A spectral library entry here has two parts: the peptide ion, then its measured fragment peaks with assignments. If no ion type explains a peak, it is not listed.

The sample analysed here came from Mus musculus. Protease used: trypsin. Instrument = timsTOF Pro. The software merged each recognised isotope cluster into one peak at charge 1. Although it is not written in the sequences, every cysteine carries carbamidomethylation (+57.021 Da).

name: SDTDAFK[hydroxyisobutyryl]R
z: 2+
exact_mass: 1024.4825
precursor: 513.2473
peak_list:
  203.066: 1  # b2
  276.119: 1  # a3
  286.103: 2  # b3-H2O
  304.113: 6  # b3
  389.248: 8  # y2
  401.133: 1  # b4-H2O
  419.140: 2  # b4
  435.187: 1  # internal-TDAF
  462.181: 4  # a5
  472.165: 6  # b5-H2O
  490.176: 8  # b5
  536.317: 42  # y3
  607.354: 22  # y4
  609.251: 2  # a6
  619.233: 3  # b6-H2O
  637.239: 3  # b6
  704.364: 7  # y5-H2O
  722.380: 82  # y5
  805.419: 14  # y6-H2O
  823.428: 100  # y6
  833.363: 2  # b7-H2O
  851.375: 4  # b7
  920.444: 6  # y7-H2O
  938.455: 8  # y7
  1025.487: 62  # precursor
Estimated probability: 90%